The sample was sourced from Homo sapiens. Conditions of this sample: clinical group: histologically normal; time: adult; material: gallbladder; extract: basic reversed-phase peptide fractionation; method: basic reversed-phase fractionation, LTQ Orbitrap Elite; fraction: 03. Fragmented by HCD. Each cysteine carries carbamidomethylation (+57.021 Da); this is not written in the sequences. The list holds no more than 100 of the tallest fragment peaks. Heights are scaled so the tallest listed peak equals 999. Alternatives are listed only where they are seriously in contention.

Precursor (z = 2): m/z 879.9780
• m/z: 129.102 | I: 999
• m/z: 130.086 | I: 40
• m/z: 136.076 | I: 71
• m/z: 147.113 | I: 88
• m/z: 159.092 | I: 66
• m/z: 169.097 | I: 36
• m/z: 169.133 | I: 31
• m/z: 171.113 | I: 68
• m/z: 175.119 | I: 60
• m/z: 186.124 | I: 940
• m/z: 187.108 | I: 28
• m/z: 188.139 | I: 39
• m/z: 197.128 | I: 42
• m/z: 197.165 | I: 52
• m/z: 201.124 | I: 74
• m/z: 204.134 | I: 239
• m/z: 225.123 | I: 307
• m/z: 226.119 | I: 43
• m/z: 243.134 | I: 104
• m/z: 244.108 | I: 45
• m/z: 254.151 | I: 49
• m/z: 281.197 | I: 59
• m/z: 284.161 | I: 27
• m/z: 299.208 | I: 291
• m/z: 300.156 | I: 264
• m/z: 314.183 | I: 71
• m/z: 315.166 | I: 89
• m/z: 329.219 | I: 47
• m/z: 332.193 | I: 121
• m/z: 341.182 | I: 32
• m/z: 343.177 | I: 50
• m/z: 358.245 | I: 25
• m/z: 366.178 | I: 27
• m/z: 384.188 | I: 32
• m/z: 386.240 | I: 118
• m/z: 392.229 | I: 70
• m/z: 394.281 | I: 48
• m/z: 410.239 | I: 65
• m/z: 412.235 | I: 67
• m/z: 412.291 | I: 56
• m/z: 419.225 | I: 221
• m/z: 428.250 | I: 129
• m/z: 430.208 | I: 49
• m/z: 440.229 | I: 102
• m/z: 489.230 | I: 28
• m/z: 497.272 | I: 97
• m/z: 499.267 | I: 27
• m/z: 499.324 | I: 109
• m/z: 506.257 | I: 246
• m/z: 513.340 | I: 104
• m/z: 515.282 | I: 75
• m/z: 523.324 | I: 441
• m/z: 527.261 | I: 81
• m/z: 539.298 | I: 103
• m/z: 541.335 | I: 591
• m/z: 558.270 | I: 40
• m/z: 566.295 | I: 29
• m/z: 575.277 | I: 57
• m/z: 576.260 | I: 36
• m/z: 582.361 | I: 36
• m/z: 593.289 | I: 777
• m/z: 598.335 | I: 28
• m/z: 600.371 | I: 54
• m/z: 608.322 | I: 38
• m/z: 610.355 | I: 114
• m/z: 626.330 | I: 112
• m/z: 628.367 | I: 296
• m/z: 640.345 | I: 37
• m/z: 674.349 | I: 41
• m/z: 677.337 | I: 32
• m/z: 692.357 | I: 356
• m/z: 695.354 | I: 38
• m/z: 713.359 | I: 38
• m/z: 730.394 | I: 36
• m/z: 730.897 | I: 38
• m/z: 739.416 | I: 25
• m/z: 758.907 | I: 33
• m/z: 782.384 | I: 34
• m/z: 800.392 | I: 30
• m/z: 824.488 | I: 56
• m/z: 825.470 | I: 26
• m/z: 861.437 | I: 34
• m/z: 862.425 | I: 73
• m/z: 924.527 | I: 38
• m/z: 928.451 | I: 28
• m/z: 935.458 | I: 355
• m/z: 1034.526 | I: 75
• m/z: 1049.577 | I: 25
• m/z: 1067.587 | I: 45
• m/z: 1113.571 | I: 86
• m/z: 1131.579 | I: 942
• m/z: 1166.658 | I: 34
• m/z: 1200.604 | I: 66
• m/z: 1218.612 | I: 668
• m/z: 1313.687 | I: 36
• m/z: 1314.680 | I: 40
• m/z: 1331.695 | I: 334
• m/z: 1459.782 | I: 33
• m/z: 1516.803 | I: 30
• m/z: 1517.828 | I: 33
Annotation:
mz,ion
147.113,y_1
204.134,y_2
332.193,y_3
419.225,y_4
506.257,y_5
593.289,y_6
692.357,y_7
935.458,y_9
1034.526,y_10
1131.579,y_11
566.295,y_11++
1218.612,y_12
1331.695,y_13
1459.782,y_14
730.394,y_14++
1516.803,y_15
758.907,y_15++
243.134,b_2
300.156,b_3
428.250,b_4
541.335,b_5
628.367,b_6
824.488,b_8
1067.587,b_10
1166.658,b_11
129.102,y_1-H2O
130.086,y_1-NH3
186.124,y_2-H2O
187.108,y_2-NH3
314.183,y_3-H2O
315.166,y_3-NH3
489.230,y_5-NH3
575.277,y_6-H2O
576.260,y_6-NH3
674.349,y_7-H2O
1113.571,y_11-H2O
1200.604,y_12-H2O
1313.687,y_13-H2O
1314.680,y_13-NH3
225.123,b_2-H2O
410.239,b_4-H2O
523.324,b_5-H2O
610.355,b_6-H2O
1049.577,b_10-H2O
513.340,a_5
600.371,a_6
169.133,int PV-CO
171.113,int LG
197.128,int PV
201.124,int LS
244.108,int GW
254.151,int PVG
284.161,int SPV
299.208,int LGK
329.219,int KLS
341.182,int SPVG
343.177,int VGW
386.240,int GKLS
412.291,int LGKL
430.208,int GWVS
440.229,int PVGW
539.298,int PVGWV
626.330,int PVGWVS
159.092,W immonium
730.897,y_14++ M+1
ID: [Acetyl]-SLGKLSPVGWVSSSQGK, good
Precursor error: +5.8 ppm; Source protein: Cdc42 effector protein 1 (CDC42EP1, Q00587); Location: 14-30; Neutral mass: 1757.941 Da